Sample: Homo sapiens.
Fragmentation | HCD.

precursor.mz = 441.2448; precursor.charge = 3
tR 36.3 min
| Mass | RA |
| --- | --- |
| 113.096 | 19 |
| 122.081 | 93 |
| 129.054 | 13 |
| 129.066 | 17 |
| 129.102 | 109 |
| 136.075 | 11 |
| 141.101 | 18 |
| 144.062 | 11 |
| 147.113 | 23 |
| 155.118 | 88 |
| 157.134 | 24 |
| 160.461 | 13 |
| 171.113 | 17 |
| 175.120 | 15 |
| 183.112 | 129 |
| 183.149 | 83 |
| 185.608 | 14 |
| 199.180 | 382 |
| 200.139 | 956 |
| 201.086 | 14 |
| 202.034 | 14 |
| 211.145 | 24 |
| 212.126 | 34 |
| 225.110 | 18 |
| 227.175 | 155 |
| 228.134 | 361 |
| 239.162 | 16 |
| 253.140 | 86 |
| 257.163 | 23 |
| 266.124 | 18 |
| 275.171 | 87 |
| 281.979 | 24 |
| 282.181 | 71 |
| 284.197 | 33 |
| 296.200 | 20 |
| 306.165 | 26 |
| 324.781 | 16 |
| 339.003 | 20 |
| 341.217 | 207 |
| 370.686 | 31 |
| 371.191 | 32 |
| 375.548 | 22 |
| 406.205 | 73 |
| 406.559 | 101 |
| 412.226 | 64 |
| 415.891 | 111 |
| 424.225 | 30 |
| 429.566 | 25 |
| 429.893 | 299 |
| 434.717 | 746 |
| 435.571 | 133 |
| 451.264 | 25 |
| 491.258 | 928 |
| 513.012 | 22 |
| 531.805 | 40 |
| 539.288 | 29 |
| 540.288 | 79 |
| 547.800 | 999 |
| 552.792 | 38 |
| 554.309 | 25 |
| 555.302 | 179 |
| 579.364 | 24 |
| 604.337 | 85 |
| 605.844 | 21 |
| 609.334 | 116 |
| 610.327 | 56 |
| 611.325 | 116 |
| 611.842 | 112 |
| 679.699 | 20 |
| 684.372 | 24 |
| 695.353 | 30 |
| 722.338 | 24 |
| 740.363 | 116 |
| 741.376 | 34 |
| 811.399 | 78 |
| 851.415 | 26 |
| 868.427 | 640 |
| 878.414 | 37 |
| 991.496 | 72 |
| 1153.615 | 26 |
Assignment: NLLIGAEAQHQK
Conf.: 0.99
Intensity explained: 73%
From protein: Liprin-beta-1 (PPFIBP1, Q86W92)
Taxon: Homo sapiens
Annotation:
547.800  y10++
200.139  a2
491.258  y9++
434.717  y8++
868.427  y8
199.180  internal LL-CO
228.134  b2
341.217  b3
227.175  internal LL
435.571  precursor-NH3+++
611.325  y5
740.363  y6
129.102  y1-H2O
275.171  y2
604.337  y11++
540.288  y4
811.399  y7
406.205  y7++
412.226  y3
284.197  internal LIG
371.191  internal IGAE
370.686  y6++
539.288  y10-NH3++
306.165  y5++
147.113  y1
266.124  internal QH
171.113  internal IG
129.066  internal GA
201.086  internal AE